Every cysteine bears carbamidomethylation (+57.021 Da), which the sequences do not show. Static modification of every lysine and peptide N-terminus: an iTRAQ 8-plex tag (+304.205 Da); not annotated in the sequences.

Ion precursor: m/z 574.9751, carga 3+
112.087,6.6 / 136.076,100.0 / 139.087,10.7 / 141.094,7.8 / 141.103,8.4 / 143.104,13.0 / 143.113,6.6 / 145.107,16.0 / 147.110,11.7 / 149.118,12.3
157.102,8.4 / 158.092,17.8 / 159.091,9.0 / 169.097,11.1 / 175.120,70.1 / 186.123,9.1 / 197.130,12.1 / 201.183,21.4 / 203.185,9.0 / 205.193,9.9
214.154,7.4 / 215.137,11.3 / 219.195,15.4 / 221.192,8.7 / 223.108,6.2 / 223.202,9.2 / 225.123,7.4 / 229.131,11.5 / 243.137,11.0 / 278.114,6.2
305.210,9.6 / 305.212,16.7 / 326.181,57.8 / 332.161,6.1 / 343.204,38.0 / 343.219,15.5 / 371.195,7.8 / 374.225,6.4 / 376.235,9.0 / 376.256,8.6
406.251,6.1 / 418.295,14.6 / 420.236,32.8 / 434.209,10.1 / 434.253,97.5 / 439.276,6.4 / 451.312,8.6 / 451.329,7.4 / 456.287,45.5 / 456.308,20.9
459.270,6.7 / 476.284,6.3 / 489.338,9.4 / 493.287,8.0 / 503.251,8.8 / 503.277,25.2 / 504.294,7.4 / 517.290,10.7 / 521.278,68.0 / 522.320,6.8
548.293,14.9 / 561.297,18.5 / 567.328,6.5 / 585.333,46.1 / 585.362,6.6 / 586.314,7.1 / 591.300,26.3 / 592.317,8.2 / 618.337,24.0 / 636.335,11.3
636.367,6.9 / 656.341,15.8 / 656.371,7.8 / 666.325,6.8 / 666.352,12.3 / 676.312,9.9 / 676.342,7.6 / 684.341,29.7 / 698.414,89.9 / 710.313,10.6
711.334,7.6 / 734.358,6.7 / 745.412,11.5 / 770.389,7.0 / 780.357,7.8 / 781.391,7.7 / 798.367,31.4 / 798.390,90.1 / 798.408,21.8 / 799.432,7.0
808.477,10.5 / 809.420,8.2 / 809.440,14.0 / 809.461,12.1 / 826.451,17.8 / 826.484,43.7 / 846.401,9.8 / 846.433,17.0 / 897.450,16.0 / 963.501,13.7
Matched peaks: immonium R-17 at 112.087, immonium Y at 136.076, y1-17 at 158.092, internal-PA at 169.097, y1 at 175.120, y2-17 at 229.131, internal-YN at 278.114, whole tag at 305.210, y3-17 at 326.181, y3 at 343.204, a1 at 406.251, b1 at 434.253, y4 at 456.287, a2 at 493.287, b2-18 at 503.277, b2 at 521.278, y5-18 at 567.328, y5 at 585.333, y11-18^2 at 636.335, a3 at 656.341, b3-18 at 666.352, b3 at 684.341, y6 at 698.414, a4 at 770.389, b4 at 798.390, y7-18 at 808.477, y7-17 at 809.461, y7 at 826.484, b5 at 897.450
Potential peptides: {"ESYNVQLELPAR": "90%"}
Molecular formula: C69[13C]7H123N20[15N]O24 | Bonds covered: 10 of 11 | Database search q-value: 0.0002 | Neutral mass: 1721.903 Da | Residues whose order the peaks leave open: P10-A11

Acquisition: The sample originates from Felis catus. The sample: time: 7 days post-infection. Proteins were proteolysed with trypsin. Note that the instrument was TripleTOF 5600.